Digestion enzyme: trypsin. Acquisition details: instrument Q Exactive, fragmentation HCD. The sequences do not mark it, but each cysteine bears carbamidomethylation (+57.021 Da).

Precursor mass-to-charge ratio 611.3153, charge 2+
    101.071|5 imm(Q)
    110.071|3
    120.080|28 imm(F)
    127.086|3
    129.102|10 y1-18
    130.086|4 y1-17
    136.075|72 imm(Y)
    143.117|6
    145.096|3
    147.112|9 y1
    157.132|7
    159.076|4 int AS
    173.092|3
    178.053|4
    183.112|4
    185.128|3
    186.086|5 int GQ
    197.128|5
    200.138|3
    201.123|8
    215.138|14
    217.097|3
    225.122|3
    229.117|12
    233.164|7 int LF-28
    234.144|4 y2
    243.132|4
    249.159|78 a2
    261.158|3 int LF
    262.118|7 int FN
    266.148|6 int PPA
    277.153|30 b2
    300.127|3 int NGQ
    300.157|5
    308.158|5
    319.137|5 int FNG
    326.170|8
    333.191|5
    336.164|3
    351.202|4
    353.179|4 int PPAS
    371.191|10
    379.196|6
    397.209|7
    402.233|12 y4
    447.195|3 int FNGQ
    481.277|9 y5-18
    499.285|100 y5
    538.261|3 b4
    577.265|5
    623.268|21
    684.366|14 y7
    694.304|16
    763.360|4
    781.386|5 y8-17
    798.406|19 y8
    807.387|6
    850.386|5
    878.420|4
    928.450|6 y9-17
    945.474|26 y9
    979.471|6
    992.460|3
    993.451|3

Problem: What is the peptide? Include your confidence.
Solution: YLFNGQPPASK
Estimated probability: 99%